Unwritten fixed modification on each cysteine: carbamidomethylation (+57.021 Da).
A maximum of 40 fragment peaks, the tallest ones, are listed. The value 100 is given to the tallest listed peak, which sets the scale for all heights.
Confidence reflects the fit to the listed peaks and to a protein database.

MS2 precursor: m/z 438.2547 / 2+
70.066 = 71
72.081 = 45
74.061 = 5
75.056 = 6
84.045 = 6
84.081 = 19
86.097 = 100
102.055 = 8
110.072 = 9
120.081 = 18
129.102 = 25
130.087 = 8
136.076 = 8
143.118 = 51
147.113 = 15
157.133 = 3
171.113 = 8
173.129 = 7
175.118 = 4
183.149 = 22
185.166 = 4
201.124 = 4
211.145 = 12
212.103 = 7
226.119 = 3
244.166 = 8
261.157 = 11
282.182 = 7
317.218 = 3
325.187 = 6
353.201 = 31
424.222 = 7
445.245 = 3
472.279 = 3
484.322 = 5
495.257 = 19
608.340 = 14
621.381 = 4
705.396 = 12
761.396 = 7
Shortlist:
#1 GIPLAYNK	0.99
Modified residues: none
Molecular formula: C41H66N10O11
Error: +4.1 ppm
Explained intensity: 73%
Cleavages seen: 6 of 7
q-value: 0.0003
Observed mass: 874.495 Da
Order not shown by the fragments: G1-I2
Labelled peaks:
ion	m/z
imm P	70.066
imm K-NH3	84.081
imm L/I	86.097
y1-H2O	129.102
y1-NH3	130.087
imm Y	136.076
a2	143.118
y1	147.113
b2	171.113
int IP-CO	183.149
int IP	211.145
y2	261.157
int PLA	282.182
y6^2	353.201
y3	424.222
int PLAY	445.245
y4	495.257
y5	608.340
y6	705.396

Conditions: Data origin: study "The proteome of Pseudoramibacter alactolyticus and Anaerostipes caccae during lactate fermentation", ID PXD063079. The study's record names Anaerostipes caccae and Pseudoramibacter alactolyticus. Sample conditions: material: cells; time: mid-exponential phase. Digestion was done with trypsin. Instrument: Q Exactive (fragmentation by HCD).